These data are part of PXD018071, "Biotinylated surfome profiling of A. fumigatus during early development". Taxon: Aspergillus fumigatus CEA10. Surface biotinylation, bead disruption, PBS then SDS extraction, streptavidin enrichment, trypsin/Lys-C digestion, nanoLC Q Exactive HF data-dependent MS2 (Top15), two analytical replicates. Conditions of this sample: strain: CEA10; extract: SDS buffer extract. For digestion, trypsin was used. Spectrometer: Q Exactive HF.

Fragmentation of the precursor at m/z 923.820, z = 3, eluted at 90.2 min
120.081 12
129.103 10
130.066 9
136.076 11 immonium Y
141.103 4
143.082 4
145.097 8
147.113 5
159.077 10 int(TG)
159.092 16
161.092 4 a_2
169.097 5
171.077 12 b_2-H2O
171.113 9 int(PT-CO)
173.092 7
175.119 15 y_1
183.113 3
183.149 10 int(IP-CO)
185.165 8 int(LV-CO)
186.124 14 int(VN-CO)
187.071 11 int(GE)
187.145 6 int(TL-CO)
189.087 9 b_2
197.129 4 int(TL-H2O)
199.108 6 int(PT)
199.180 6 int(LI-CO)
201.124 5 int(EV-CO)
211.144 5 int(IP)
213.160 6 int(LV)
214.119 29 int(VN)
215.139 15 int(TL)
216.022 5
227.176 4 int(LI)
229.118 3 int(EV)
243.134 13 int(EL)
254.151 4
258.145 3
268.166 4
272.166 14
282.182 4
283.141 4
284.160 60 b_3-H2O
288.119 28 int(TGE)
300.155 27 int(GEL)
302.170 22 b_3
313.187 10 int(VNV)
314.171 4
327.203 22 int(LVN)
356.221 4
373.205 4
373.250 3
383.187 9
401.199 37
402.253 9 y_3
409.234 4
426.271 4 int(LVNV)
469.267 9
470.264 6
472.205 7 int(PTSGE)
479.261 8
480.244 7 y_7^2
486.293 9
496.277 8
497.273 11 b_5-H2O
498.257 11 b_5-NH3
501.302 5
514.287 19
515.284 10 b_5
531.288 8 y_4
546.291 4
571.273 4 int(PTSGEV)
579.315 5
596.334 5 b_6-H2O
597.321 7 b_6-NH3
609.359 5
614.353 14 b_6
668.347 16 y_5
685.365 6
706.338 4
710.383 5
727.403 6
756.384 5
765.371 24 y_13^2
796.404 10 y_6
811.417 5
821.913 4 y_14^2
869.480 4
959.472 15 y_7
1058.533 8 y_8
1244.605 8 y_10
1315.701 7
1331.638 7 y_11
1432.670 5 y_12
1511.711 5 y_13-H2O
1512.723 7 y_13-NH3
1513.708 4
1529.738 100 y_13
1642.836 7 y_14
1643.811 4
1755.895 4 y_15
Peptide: STLVNVLTGELIPTSGEVYQHENIR
Match probability: 99%
Modified residues: none | Theoretical neutral mass: 2768.4345 Da | Explained intensity: 69% | Cleavages seen: 17 of 24 | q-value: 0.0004